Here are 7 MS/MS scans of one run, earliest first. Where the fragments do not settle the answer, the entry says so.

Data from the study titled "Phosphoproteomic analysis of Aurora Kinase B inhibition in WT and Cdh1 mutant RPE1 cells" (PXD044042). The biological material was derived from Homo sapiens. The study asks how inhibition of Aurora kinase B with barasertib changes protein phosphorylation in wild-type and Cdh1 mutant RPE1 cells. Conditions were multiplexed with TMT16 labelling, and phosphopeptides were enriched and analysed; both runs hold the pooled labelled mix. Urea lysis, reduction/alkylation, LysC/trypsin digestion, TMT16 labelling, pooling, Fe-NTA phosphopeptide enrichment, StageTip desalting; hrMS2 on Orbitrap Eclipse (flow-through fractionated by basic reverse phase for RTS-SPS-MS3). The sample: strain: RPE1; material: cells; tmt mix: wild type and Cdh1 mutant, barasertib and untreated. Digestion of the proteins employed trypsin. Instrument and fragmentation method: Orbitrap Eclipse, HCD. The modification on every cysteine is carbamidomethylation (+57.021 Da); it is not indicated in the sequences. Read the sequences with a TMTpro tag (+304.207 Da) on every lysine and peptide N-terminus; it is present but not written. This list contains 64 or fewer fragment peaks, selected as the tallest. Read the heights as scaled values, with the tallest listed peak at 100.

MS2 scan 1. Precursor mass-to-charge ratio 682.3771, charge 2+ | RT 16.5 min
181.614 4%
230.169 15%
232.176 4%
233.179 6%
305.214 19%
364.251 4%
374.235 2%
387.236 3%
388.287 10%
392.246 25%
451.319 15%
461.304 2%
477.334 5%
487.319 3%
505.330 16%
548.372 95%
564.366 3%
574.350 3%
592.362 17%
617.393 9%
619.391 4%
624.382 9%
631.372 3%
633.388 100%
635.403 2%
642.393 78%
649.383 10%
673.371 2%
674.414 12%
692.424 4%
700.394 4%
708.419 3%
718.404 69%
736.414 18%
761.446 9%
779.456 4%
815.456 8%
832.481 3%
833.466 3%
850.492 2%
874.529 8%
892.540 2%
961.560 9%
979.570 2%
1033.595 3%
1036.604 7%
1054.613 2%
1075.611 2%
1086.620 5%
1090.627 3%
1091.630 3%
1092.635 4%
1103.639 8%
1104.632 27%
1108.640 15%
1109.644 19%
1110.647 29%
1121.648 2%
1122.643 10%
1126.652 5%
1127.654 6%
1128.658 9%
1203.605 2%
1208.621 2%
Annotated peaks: {"451.319": "y1 +K", "548.372": "y2 +P", "392.246": "b1 +S", "505.330": "b2 +L", "592.362": "b3 +S", "649.383": "b4 +G", "617.393": "y3-H3PO4", "674.414": "y4-H3PO4", "761.446": "y5-H3PO4", "874.529": "y6-H3PO4", "487.319": "b2-H2O", "574.350": "b3-H2O", "631.372": "b4-H2O", "718.404": "b5-H3PO4", "815.456": "b6-H3PO4", "364.251": "a1", "477.334": "a2", "564.366": "a3", "633.388": "parent-H3PO4++", "673.371": "parent-H2O++", "305.214": "tag ion"}
What it could be:
* SLSGS(+79.97)PK: 0.99
Mods: phosphorylation on S5
Molecular formula: C44[13C]14H101N10[15N]4O20P
Theoretical neutral mass: 1362.7405 Da
Matched intensity: 55%
Residues the ladder does not order: none

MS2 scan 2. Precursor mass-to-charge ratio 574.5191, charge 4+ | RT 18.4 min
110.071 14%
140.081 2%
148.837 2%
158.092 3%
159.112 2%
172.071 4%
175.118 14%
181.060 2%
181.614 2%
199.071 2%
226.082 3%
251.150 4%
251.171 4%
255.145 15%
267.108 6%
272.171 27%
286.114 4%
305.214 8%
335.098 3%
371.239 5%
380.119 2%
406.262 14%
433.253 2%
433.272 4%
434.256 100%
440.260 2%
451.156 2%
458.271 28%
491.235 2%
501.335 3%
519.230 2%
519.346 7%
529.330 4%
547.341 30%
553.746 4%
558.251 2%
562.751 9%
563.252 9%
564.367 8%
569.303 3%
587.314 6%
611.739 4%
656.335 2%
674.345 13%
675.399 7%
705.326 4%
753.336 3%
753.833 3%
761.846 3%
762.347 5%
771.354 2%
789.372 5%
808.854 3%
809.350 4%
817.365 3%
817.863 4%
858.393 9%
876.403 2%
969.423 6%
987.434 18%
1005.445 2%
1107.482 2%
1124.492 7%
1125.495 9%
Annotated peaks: {"175.118": "y1 +R", "272.171": "y2 +P", "371.239": "y3 +V", "458.271": "y4 +S", "587.314": "y5 +E", "674.345": "y6 +S", "789.372": "y7 +D", "611.739": "y10++ +HES(+79.97)", "434.256": "b1 +E", "547.341": "b2 +I", "675.399": "b3 +Q", "158.092": "y1-NH3", "255.145": "y2-NH3", "440.260": "y4-H2O", "569.303": "y5-H2O", "656.335": "y6-H2O", "858.393": "y8-H3PO4", "987.434": "y9-H3PO4", "1124.492": "y10-H3PO4", "562.751": "y10-H3PO4++", "761.846": "y14-H3PO4++", "529.330": "b2-H2O", "406.262": "a1", "519.346": "a2", "172.071": "internal NG", "251.150": "internal LH", "267.108": "internal HE", "286.114": "internal NGN", "110.071": "imm(H)", "305.214": "tag ion", "563.252": "y10-H3PO4++ isotope", "1125.495": "y10-H3PO4 isotope"}
What it could be:
* EIQNGNLHES(+79.97)DSESVPR: 0.98
Mods: phosphorylation on S10
Molecular formula: C85[13C]7H149N26[15N]2O38P
Theoretical neutral mass: 2294.0501 Da
Matched intensity: 81%
Residues the ladder does not order: N4-L7, H8-S10

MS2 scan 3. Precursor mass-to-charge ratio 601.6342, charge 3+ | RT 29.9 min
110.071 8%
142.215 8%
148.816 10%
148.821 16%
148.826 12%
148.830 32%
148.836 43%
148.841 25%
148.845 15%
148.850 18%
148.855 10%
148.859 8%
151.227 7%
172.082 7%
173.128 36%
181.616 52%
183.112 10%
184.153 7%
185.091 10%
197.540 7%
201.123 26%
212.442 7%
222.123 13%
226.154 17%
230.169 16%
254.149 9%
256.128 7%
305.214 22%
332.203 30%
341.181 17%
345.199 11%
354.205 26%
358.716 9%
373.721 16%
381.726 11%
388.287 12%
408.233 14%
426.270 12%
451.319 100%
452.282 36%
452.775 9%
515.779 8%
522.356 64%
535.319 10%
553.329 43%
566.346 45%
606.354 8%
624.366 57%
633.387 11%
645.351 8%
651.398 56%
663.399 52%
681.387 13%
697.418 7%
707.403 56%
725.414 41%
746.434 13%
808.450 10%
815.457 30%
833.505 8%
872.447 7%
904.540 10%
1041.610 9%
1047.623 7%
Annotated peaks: {"451.319": "y1 +K", "566.346": "y2 +D", "663.399": "y3 +P", "332.203": "y3++", "452.282": "b1 +F", "553.329": "b2 +T", "624.366": "b3 +A", "725.414": "b4 +T", "872.447": "b5 +M(+15.99)", "746.434": "y4-H3PO4", "373.721": "y4-H3PO4++", "535.319": "b2-H2O", "606.354": "b3-H2O", "707.403": "b4-H2O", "808.450": "b5-CH4SO", "697.418": "a4", "305.214": "tag ion"}
What it could be:
* FTATM(+15.99)ST(+79.97)PDK: 0.95
Mods: oxidation on M5 and phosphorylation on T7
Molecular formula: C63[13C]14H126N13[15N]4O27PS
Theoretical neutral mass: 1801.8818 Da
Matched intensity: 41%
Residues the ladder does not order: S6-T7

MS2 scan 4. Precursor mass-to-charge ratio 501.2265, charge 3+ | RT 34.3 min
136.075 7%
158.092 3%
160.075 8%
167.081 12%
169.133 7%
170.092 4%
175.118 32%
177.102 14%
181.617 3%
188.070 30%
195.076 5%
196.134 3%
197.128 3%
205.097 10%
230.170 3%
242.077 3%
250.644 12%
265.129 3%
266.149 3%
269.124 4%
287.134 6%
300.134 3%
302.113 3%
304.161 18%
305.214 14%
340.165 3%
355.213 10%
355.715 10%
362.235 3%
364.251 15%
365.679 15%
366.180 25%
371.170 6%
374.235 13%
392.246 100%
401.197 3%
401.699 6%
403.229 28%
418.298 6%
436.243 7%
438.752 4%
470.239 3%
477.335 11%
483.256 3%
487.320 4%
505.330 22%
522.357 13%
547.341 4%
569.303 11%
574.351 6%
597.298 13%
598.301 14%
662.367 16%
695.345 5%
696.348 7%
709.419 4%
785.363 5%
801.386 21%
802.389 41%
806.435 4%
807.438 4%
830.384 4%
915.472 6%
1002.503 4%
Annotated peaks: {"175.118": "y1 +R", "304.161": "y2 +E", "403.229": "y3 +V", "250.644": "y4++ +P", "392.246": "b1 +S", "505.330": "b2 +L", "158.092": "y1-NH3", "287.134": "y2-NH3", "483.256": "y4-NH3", "569.303": "y5-H3PO4", "487.320": "b2-H2O", "574.351": "b3-H3PO4", "364.251": "a1", "477.335": "a2", "169.133": "internal PV-CO", "197.128": "internal PV", "136.075": "imm(Y)", "305.214": "tag ion"}
What it could be:
* SLS(+79.97)YS(+79.97)PVER: 0.75
* SLSY(+79.97)S(+79.97)PVER: 0.20
* SLS(+79.97)Y(+79.97)SPVER: 0.05
Positional isomers that this scan does not fully resolve.

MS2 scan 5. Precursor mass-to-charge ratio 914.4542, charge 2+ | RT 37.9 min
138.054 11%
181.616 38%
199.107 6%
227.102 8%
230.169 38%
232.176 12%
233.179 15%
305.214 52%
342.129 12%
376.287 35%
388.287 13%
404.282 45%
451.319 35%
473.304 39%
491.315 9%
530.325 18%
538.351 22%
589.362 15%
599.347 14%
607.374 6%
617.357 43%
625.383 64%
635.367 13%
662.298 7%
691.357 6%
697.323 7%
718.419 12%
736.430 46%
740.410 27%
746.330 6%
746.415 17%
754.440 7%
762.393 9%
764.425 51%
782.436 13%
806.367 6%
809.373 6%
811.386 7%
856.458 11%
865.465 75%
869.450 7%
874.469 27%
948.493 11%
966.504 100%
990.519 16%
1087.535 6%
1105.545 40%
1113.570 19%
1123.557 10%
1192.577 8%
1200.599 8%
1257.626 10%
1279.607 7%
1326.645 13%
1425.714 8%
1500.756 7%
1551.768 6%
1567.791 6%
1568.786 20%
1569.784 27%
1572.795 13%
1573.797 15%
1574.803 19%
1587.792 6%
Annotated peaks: {"451.319": "y1 +K", "538.351": "y2 +S", "625.383": "y3 +S", "740.410": "y4 +D", "869.450": "y5 +E", "966.504": "y6 +P", "1113.570": "y7 +F", "1200.599": "y8 +S", "1257.626": "y9 +G", "404.282": "b1 +V", "607.374": "y3-H2O", "948.493": "y6-H2O", "1326.645": "y10-H3PO4", "473.304": "b2-H3PO4", "530.325": "b3-H3PO4", "617.357": "b4-H3PO4", "697.323": "b4-H2O", "764.425": "b5-H3PO4", "990.519": "b7-H3PO4", "1105.545": "b8-H3PO4", "1192.577": "b9-H3PO4", "1279.607": "b10-H3PO4", "376.287": "a1", "865.465": "parent-H3PO4++", "199.107": "internal PE-CO", "227.102": "internal PE", "342.129": "internal PED", "305.214": "tag ion"}
What it could be:
* VS(+79.97)GSFPEDSSK: 0.98
Mods: phosphorylation on S2
Molecular formula: C64[13C]14H125N14[15N]4O29P
Theoretical neutral mass: 1826.8949 Da
Matched intensity: 61%
Residues the ladder does not order: none

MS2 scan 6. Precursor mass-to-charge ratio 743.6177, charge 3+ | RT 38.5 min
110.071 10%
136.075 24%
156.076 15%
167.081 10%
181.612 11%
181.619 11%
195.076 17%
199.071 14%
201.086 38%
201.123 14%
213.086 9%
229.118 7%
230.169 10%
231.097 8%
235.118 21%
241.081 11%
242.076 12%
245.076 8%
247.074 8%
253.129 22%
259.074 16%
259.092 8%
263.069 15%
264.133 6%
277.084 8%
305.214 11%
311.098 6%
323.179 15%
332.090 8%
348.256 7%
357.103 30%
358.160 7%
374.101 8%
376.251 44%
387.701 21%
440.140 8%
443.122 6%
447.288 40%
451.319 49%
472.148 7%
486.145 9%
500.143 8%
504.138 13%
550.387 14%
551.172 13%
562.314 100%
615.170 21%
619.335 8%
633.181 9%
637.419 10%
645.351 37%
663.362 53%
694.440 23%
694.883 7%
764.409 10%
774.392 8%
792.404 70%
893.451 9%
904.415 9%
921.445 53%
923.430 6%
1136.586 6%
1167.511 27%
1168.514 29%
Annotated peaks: {"376.251": "b1 +A", "447.288": "b2 +A", "562.314": "b3 +D", "663.362": "b4 +T", "792.404": "b5 +E", "921.445": "b6 +E", "1167.511": "b8 +MD", "201.086": "y2-H2O", "645.351": "b4-H2O", "774.392": "b5-H2O", "348.256": "a1", "764.409": "a5", "893.451": "a6", "201.123": "internal DI-CO", "213.086": "internal TE-H2O", "229.118": "internal DI", "231.097": "internal TE", "241.081": "internal EE-H2O", "245.076": "internal DE", "247.074": "internal MD", "259.074": "internal EM(+15.99)-H2O", "259.092": "internal EE", "263.069": "internal M(+15.99)D", "277.084": "internal EM(+15.99)", "358.160": "internal DIE", "305.214": "tag ion", "1168.514": "b8 isotope"}
What it could be:
* AADTEEMDIEM(+15.99)DS(+79.97)GDEA: 0.85
* something else: 0.15
Mods: oxidation on M11 and phosphorylation on S13
Molecular formula: C78[13C]7H135N18[15N]2O43PS2
Theoretical neutral mass: 2227.8346 Da
Matched intensity: 57%
Residues the ladder does not order: M7-D8, I9-A17

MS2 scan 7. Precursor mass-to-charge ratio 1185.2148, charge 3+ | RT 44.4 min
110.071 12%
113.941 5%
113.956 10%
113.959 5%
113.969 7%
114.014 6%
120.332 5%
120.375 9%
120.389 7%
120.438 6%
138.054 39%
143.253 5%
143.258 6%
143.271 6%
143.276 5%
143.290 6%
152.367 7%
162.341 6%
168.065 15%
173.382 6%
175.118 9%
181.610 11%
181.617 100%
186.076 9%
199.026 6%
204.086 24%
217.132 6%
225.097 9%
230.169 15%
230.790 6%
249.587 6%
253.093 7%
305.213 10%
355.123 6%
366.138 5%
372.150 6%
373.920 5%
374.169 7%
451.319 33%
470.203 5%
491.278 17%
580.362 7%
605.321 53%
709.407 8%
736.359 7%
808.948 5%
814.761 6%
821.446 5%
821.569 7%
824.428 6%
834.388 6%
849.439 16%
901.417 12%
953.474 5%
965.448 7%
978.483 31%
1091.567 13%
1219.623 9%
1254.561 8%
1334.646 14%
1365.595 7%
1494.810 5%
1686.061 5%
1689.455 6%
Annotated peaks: {"451.319": "y1 +K", "580.362": "y2 +E", "709.407": "y3 +E", "824.428": "y4 +D", "953.474": "y5 +E", "1254.561": "y8 +GDE", "491.278": "b2 +GE", "605.321": "b3 +N", "849.439": "b5 +PF", "978.483": "b6 +E", "1091.567": "b7 +I", "1219.623": "b8 +Q", "1334.646": "b9 +D", "736.359": "b10++ +H", "901.417": "b13++ +SQD", "965.448": "b14++ +Q", "1365.595": "b21++", "821.446": "a5", "372.150": "internal QDQ", "374.169": "internal PFE", "110.071": "imm(H)", "305.213": "tag ion"}
What it could be:
* GENPFEIQDHSQDQQIEGDEEDEEK: 0.99
Mods: only the fixed ones
Molecular formula: C136[13C]14H227N35[15N]4O60
Theoretical neutral mass: 3552.6262 Da
Matched intensity: 40%
Residues the ladder does not order: G1-E2, P4-F5, S11-D13, Q15-E17, G18-E20